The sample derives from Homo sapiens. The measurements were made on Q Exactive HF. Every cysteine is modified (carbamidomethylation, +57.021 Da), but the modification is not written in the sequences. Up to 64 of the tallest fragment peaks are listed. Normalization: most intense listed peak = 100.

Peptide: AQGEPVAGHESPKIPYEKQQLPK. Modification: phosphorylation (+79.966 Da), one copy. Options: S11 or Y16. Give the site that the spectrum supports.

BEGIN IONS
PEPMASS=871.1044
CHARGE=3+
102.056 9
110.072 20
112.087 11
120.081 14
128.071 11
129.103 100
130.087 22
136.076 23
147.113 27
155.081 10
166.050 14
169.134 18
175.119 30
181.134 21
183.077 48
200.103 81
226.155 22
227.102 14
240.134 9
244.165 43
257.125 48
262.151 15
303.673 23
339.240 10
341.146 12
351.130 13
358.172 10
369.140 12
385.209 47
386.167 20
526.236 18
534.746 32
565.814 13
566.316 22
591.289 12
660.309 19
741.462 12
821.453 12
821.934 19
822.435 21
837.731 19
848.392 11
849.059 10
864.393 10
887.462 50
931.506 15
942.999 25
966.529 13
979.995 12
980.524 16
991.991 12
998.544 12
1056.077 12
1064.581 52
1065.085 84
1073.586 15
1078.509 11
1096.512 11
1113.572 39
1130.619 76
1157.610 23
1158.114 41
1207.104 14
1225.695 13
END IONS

Fits S11, not Y16: y(9)++ at 565.814 and y(9)+ at 1130.619. S11 carries the modification: AQGEPVAGHES[Phospho]PKIPYEKQQLPK.

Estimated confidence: 0.99
Fragment matches:
m/z 102.056: imm(E)
m/z 110.072: imm(H)
m/z 129.103: y(1)-H2O+
m/z 130.087: y(1)-NH3+
m/z 136.076: imm(Y)
m/z 147.113: y(1)+
m/z 183.077: b(2)-NH3+
m/z 200.103: b(2)+
m/z 226.155: y(2)-H2O+
m/z 227.102: EP internal
m/z 244.165: y(2)+
m/z 257.125: b(3)+
m/z 339.240: y(3)-H2O+
m/z 358.172: a(4)+
m/z 369.140: b(4)-NH3+
m/z 386.167: b(4)+
m/z 565.814: y(9)++
m/z 591.289: PVAGHE internal
m/z 741.462: y(6)+
m/z 966.529: y(17)-H3PO4++
m/z 979.995: y(16)++
m/z 1064.581: y(19)-H3PO4++
m/z 1065.085: y(19)-H3PO4++ isotope
m/z 1113.572: y(19)++
m/z 1130.619: y(9)+
m/z 1157.610: y(21)-H3PO4++
m/z 1158.114: y(21)-H3PO4++ isotope
m/z 1225.695: y(10)-H2O+